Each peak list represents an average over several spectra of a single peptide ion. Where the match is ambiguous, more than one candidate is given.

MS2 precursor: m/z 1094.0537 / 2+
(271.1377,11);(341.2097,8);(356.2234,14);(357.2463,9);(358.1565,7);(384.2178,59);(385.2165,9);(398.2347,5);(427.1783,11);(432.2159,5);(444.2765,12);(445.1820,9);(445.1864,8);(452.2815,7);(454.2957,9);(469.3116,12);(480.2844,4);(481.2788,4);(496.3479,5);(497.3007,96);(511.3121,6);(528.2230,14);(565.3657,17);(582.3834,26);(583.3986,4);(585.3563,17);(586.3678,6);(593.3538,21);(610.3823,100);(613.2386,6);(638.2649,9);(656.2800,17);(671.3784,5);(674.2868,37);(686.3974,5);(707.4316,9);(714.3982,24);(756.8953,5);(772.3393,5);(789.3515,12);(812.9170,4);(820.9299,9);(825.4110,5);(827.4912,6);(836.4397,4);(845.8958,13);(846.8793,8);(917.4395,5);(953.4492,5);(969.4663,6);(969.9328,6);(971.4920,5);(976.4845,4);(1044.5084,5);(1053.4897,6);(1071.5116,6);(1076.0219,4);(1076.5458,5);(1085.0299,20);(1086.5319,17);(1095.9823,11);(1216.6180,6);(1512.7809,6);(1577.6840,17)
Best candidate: GVNLILPEC[+57.0215]FEDNEISPIK (99%)
Chemical formula: C97H155N23O32S
Calculated monoisotopic mass: 2186.0929 Da
Matched intensity: 56%
Order not fixed by the main ion series: G1-N3, E8-F10, E11-N13, E14-I15, P17-K19
Explained peaks:
271.1377,b3+
341.2097,int NLI
356.2234,a4+
357.2463,y3+
384.2178,b4+
385.2165,b4+ iso1
444.2765,y4+
454.2957,int NLIL
469.3116,a5+
497.3007,b5+
582.3834,a6+
593.3538,b6-NH3+
610.3823,b6+
686.3974,y6+
707.4316,b7+
789.3515,y13++
845.8958,y14++
1044.5084,y9+
1085.0299,prec-H2O++
1577.6840,y13+

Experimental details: Sample source (organism): Zea mays. Spectra were acquired by CID fragmentation.